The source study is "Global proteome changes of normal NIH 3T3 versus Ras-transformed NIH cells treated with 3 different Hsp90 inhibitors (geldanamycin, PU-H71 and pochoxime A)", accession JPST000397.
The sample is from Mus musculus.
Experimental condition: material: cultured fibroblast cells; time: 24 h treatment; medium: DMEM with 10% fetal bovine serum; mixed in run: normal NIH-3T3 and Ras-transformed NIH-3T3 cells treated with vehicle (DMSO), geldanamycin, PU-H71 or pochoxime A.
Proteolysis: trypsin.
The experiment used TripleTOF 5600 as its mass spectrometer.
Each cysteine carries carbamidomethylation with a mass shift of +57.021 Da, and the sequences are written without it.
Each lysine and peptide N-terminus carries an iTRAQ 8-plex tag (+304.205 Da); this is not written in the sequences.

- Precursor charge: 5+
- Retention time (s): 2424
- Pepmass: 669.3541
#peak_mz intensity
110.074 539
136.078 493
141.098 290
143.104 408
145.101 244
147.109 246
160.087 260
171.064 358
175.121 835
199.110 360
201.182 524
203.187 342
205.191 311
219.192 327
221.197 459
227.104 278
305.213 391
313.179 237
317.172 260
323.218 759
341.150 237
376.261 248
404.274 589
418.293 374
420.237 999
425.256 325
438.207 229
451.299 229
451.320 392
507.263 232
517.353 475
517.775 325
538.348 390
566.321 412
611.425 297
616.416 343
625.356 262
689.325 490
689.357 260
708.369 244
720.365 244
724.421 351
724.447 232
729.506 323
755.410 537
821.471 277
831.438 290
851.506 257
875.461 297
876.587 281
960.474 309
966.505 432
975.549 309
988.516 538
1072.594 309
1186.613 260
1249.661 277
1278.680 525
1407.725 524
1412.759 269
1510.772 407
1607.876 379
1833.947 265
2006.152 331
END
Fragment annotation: 420.237 b1, 175.121 y1, 110.074 imm H, 755.410 y14++, 1278.680 b8, 1407.725 b9, 305.213 intact tag, 538.348 y4, 724.421 y5, 425.256 y3, 517.775 b6++, 1072.594 y9, 975.549 y8, 821.471 y6, 1412.759 y13, 1833.947 b13
Best hit: DPVRDFPFELSPEPPEGGPPGPWILHR [strong]
Mods: only the fixed ones
Molecular formula: C149[13C]7H228N39[15N]O42
Monoisotopic mass: 3341.7140 Da
Precursor error: +6.0 ppm
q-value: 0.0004
Protein: N-terminal kinase-like protein (Scyl1, Q9EQC5)
Protein positions: 7-33
Neutral mass: 3341.734 Da
Stretches of unproven order: P2-F6, P7-F8, L10-E13, P15-G18, P20-G21, L25-H26